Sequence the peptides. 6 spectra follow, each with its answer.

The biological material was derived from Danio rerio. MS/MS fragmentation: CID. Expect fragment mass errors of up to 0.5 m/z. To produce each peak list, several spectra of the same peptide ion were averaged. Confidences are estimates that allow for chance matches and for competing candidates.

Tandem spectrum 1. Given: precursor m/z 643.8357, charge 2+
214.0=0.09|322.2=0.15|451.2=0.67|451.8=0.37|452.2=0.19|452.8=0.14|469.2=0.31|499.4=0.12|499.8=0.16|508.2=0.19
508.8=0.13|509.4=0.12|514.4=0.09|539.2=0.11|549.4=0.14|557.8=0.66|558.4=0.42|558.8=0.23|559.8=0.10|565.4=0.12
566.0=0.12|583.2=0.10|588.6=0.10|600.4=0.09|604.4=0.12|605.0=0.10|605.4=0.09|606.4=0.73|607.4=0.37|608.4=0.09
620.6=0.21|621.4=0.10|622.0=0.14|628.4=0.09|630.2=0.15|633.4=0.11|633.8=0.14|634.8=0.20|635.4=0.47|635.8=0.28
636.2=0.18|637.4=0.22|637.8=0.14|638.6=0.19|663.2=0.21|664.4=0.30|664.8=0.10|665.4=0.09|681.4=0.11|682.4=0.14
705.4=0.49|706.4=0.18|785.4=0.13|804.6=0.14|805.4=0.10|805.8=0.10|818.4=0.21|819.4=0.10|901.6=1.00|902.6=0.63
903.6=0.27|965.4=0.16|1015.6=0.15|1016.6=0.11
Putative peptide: GDVNPVVHFFR
Estimated confidence: 99%
Formula: C60H87N17O15 | Intensity explained: 47%
Matched peaks:
- 322.2: y2
- 451.2: y3-H2O or y7++
- 469.2: y3
- 557.8: y9++
- 606.4: y4
- 607.4: y4 13C
- 634.8: precursor-H2O++
- 681.4: b7
- 705.4: y5
- 706.4: y5 13C
- 804.6: y6
- 805.4: y6 13C
- 818.4: b8
- 819.4: b8 13C
- 901.6: y7
- 902.6: y7 13C
- 965.4: b9
- 1015.6: y8
- 1016.6: y8 13C

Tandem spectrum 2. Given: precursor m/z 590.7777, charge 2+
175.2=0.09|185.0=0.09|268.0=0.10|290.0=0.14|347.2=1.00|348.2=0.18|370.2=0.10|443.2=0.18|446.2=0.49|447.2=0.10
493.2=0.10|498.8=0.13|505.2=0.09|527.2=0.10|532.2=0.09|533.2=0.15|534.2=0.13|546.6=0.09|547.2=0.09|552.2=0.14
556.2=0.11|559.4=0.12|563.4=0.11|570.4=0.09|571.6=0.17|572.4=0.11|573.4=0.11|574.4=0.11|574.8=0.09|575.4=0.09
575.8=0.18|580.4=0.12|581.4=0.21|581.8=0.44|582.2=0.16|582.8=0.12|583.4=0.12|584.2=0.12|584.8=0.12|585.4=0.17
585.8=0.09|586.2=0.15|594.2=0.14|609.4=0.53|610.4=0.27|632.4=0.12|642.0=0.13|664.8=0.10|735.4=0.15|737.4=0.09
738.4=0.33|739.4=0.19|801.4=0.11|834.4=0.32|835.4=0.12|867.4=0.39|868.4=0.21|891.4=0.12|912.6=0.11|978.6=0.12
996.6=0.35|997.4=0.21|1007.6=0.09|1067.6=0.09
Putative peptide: LAEEEYVGDR
Estimated confidence: 99%
Formula: C50H77N13O20 | Intensity explained: 52%
Matched peaks:
- 175.2: y1
- 347.2: y3
- 443.2: b4
- 446.2: y4
- 447.2: y4 13C
- 498.8: y8++
- 581.8: precursor-H2O++
- 609.4: y5
- 610.4: y5 13C
- 735.4: b6
- 738.4: y6
- 739.4: y6 13C
- 834.4: b7
- 835.4: b7 13C
- 867.4: y7
- 868.4: y7 13C
- 891.4: b8
- 996.6: y8
- 997.4: y8 13C
- 1067.6: y9

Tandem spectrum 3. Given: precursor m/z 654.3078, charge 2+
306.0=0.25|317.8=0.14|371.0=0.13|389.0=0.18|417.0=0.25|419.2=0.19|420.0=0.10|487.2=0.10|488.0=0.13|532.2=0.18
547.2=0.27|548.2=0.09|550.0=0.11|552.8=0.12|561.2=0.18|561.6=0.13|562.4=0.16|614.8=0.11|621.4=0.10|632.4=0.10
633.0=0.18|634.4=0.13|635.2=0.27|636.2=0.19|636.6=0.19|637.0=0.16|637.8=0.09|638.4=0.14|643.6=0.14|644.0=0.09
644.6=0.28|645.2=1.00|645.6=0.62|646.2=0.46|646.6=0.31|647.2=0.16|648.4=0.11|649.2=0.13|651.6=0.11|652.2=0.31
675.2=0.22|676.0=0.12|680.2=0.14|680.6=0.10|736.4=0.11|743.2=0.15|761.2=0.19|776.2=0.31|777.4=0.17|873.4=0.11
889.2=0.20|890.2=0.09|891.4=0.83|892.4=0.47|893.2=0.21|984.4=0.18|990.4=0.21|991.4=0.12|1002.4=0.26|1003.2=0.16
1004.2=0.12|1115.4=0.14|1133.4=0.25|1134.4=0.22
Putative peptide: ADMVDTQQLMR
Estimated confidence: 99%
Formula: C52H90N16O19S2 | Intensity explained: 50%
Matched peaks:
- 306.0: y2
- 389.0: a4 or y6++
- 417.0: b4
- 419.2: y3
- 532.2: b5
- 547.2: y4
- 548.2: y4 13C
- 561.2: y9++
- 633.0: b6
- 645.2: precursor-H2O++
- 675.2: y5
- 743.2: b7-H2O
- 761.2: b7
- 776.2: y6
- 889.2: b8
- 890.2: b8 13C
- 891.4: y7
- 892.4: y7 13C
- 984.4: b9-H2O
- 990.4: y8
- 991.4: y8 13C
- 1002.4: b9
- 1115.4: b10-H2O
- 1133.4: b10
- 1134.4: b10 13C

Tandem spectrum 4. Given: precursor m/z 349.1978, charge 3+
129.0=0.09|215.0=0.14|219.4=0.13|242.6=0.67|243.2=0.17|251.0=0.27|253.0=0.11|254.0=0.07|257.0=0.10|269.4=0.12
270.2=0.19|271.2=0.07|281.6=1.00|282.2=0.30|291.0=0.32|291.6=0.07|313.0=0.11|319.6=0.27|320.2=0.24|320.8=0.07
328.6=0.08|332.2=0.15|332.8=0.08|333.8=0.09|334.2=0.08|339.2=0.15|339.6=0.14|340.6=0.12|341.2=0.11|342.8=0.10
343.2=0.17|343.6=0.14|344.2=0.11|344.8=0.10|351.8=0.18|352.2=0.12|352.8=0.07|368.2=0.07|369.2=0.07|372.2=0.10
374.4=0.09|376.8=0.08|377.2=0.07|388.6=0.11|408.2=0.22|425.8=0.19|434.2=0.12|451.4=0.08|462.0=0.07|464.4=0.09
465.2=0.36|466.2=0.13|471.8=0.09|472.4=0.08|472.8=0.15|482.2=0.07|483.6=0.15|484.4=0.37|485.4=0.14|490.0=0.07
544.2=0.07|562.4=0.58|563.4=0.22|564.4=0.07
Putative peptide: LRVDPGNFK
Estimated confidence: 99%
Formula: C47H76N14O13 | Intensity explained: 46%
Matched peaks:
- 242.6: b4++
- 270.2: b2
- 281.6: y5++
- 291.0: b5++
- 319.6: b6++
- 339.2: y6++
- 341.2: a3
- 376.8: b7++
- 408.2: y3
- 465.2: y4
- 466.2: y4 13C
- 484.4: b4
- 485.4: b4 13C
- 562.4: y5
- 563.4: y5 13C

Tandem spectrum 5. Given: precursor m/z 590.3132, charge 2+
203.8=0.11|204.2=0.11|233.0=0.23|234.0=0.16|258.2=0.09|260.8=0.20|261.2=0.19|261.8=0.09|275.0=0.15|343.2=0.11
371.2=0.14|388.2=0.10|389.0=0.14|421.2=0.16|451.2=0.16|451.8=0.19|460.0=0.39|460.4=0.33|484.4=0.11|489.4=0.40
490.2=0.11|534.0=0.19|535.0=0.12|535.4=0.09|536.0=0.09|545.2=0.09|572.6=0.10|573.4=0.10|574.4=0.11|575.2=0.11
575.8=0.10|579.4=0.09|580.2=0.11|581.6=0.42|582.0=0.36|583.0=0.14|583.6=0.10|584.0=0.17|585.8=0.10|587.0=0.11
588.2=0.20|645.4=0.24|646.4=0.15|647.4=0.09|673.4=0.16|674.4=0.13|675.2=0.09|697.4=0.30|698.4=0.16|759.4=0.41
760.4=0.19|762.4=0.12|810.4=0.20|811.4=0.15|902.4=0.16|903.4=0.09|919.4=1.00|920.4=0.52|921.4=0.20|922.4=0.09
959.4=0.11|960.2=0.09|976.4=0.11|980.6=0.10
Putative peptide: LFC(cam)NGVTLAGK
Estimated confidence: 99%
Formula: C52H86N14O15S | Intensity explained: 47%
Matched peaks:
- 204.2: y2
- 261.2: b2
- 275.0: y3
- 371.2: y4-NH3 or y8-H2O++
- 388.2: y4
- 421.2: b3
- 460.0: y9++
- 489.4: y5
- 490.2: y5 13C
- 534.0: y10++
- 535.4: b4
- 575.2: b5-NH3
- 581.6: precursor-H2O++
- 588.2: y6
- 645.4: y7
- 759.4: y8
- 760.4: y8 13C
- 919.4: y9
- 920.4: y9 13C
- 959.4: b9-NH3
- 976.4: b9

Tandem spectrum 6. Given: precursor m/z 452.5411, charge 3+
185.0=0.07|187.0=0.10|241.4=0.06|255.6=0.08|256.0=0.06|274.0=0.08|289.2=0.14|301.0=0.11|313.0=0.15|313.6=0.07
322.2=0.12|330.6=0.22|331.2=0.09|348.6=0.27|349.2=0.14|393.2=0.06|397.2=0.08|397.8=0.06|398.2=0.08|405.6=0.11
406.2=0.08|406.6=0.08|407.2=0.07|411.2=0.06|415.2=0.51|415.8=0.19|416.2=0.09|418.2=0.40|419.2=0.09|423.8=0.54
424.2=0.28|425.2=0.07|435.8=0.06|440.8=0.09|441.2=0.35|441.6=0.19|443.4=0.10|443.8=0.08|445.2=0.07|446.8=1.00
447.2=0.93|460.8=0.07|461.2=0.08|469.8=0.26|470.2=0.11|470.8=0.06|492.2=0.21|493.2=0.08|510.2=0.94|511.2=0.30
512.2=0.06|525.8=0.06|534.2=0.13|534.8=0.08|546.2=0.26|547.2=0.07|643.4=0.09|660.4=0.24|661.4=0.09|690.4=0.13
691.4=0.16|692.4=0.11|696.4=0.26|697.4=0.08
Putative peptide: HGESVWNQENR
Estimated confidence: 99%
Formula: C56H82N20O20 | Intensity explained: 49%
Matched peaks:
- 255.6: b5++
- 289.2: y2
- 330.6: y5++
- 348.6: b6++
- 393.2: b4-H2O
- 405.6: b7++
- 411.2: b4
- 418.2: y3
- 419.2: y3 13C
- 423.8: y6++
- 446.8: precursor-H2O+++
- 469.8: b8++
- 510.2: b5
- 511.2: b5 13C
- 534.2: b9++
- 546.2: y4
- 547.2: y4 13C
- 660.4: y5
- 661.4: y5 13C
- 696.4: b6
- 697.4: b6 13C